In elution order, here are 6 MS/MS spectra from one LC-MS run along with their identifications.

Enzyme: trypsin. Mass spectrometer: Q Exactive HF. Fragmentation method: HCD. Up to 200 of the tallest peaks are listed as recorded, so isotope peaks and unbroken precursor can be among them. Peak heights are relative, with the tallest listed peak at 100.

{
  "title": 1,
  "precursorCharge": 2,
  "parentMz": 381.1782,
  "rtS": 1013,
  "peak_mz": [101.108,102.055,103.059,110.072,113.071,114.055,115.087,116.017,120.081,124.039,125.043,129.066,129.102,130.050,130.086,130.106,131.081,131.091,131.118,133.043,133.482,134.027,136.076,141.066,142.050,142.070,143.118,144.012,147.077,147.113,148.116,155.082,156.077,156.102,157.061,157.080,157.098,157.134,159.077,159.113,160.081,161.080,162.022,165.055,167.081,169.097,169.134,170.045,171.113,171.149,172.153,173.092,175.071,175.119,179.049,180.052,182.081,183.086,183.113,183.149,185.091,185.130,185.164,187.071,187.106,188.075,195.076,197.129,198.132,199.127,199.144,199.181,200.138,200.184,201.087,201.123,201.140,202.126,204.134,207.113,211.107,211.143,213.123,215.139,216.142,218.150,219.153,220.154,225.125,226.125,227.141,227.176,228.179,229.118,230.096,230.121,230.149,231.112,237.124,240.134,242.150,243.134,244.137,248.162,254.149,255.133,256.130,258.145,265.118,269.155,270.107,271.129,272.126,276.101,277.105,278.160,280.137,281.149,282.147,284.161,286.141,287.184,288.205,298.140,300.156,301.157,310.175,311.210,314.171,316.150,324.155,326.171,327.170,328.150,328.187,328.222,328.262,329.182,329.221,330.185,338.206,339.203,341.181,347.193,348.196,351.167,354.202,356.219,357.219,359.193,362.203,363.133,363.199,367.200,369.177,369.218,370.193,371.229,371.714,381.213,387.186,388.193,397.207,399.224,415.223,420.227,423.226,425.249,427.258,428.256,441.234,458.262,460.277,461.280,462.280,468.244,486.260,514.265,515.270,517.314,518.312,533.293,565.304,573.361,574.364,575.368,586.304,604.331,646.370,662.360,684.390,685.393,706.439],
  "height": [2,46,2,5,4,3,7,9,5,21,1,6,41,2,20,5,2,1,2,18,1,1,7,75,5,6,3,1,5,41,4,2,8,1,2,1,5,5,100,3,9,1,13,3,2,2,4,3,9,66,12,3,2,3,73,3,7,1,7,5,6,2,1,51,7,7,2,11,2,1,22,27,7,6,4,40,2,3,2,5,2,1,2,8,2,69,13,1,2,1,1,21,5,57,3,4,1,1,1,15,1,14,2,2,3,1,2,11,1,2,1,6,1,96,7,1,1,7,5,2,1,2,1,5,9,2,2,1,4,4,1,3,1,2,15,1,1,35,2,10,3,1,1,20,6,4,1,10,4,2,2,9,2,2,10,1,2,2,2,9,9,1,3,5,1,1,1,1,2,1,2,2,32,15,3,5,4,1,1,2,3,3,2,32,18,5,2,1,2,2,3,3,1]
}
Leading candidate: VEVASPC(cam) (strong)
What each peak is: y1 179.049 | y2 276.101 | y3 363.133 | b2 229.118 | b3 328.187 | b4 399.224 | b5 486.260 | b2-H2O 211.107 | b3-H2O 310.175 | b5-H2O 468.244 | a2 201.123 | a4 371.229 | a5 458.262 | int. VAS-H2O 240.134 | int. ASP 256.130 | int. VAS 258.145 | int. EVA-H2O 282.147 | int. EVA 300.156 | int. EVAS 387.186 | immonium E 102.055 | immonium C(cam) 133.043 | immonium E+i 103.059 | y1+i 180.052 | a2+i 202.126 | b2+i 230.121 | y2+i 277.105 | int. EVA+i 301.157 | int. EVAS+i 388.193

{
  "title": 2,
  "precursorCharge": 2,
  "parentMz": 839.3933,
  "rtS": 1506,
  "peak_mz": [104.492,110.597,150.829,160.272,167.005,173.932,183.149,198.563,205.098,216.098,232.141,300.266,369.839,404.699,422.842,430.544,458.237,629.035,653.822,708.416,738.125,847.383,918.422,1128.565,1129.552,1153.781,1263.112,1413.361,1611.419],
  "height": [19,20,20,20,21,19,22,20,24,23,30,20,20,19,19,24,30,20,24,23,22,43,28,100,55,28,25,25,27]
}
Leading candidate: GFGSSNPIASNSTPEGR (strong)
What each peak is: y2 232.141 | y4 458.237 | y8 847.383 | y11 1128.565 | b2 205.098

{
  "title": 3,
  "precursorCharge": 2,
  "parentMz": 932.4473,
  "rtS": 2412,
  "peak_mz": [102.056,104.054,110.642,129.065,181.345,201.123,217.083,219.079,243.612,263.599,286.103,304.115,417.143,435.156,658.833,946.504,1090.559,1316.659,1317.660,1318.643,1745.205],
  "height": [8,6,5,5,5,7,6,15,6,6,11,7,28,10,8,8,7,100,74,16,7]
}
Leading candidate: MSESIPEGSTWTVAGVGR (strong)
What each peak is: y9 946.504 | y11 1090.559 | y13 1316.659 | y13²⁺ 658.833 | b2 219.079 | b4 435.156 | b4-H2O 417.143 | int. AG 129.065 | int. SI 201.123 | int. SE 217.083 | int. SES-H2O 286.103 | int. SES 304.115 | immonium E 102.056 | immonium M 104.054 | y13+i 1317.660

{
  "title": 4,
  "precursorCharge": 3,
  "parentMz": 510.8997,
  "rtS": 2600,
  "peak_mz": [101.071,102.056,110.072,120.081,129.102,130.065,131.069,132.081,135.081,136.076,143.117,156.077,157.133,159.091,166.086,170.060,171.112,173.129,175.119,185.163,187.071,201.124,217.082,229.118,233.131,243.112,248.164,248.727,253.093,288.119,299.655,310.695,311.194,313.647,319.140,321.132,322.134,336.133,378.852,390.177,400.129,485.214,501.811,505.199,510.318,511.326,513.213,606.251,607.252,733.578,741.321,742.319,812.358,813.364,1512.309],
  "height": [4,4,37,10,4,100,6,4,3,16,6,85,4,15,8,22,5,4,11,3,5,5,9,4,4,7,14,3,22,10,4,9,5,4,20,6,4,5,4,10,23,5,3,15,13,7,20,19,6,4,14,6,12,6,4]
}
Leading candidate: DHM(ox)ILDALTDAYH (very strong)
What each peak is: y1 156.077 | y2 319.140 | y3 390.177 | y4 505.199 | y5 606.251 | b2 253.093 | b3 400.129 | b4 513.213 | b6 741.321 | b7 812.358 | b3-CH4SO 336.133 | a4 485.214 | int. DA 187.071 | int. LD-CO 201.124 | int. TD 217.082 | int. LD 229.118 | int. TDA 288.119 | immonium H 110.072 | immonium Y 136.076 | y5+i 607.252 | b6+i 742.319 | b7+i 813.364

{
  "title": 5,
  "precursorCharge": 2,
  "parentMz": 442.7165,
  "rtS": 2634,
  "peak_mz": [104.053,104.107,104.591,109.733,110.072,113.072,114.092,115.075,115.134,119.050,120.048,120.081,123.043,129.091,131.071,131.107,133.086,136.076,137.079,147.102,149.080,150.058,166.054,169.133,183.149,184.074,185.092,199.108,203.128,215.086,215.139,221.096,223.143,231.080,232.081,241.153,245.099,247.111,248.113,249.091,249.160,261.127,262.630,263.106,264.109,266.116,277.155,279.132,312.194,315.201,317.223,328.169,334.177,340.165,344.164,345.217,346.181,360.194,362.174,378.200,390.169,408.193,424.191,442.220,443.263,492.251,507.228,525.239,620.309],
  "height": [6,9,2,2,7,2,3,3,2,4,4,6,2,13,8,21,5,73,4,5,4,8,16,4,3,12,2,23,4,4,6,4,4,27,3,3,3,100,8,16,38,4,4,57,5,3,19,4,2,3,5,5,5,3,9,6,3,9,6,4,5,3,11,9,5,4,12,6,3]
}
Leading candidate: YLM(ox)TLPM (very strong)
What each peak is: y1 150.058 | y2 247.111 | y3 360.194 | b2 277.155 | b3 424.191 | b4 525.239 | b4-H2O 507.228 | b5-H2O 620.309 | a2 249.160 | int. TL 215.139 | int. M(ox)T-CO 221.096 | int. M(ox)T-H2O 231.080 | int. M(ox)T 249.091 | int. LM(ox) 261.127 | int. TLP 312.194 | int. LM(ox)T-H2O 344.164 | int. LM(ox)T 362.174 | immonium M 104.053 | immonium Y 136.076 | immonium Y+i 137.079 | int. M(ox)T-H2O+i 232.081 | y2+i 248.113

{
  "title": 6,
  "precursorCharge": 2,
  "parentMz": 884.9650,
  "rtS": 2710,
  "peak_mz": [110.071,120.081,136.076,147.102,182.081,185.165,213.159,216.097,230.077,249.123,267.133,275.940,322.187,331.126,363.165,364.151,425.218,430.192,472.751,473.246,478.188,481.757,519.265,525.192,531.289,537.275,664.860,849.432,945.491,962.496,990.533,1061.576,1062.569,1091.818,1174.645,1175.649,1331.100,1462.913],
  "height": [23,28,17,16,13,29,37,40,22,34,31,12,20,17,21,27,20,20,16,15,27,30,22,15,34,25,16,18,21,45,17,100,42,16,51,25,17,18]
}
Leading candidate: IAHTNPNTLVIVDNTF (strong)
What each peak is: y2 267.133 | b3 322.187 | b5 537.275 | b8 849.432 | b8²⁺ 425.218 | b9 962.496 | b9²⁺ 481.757 | b10 1061.576 | b10²⁺ 531.289 | b11 1174.645 | y2-H2O 249.123 | y3-H2O 363.165 | y3-NH3 364.151 | y4-H2O 478.188 | b5-H2O 519.265 | b9-NH3 945.491 | b9-H2O²⁺ 472.751 | b9-NH3²⁺ 473.246 | int. LV-CO 185.165 | int. LV 213.159 | int. TN 216.097 | int. DN 230.077 | int. DNT 331.126 | int. VDNT 430.192 | immonium H 110.071 | immonium F 120.081 | b11+i 1175.649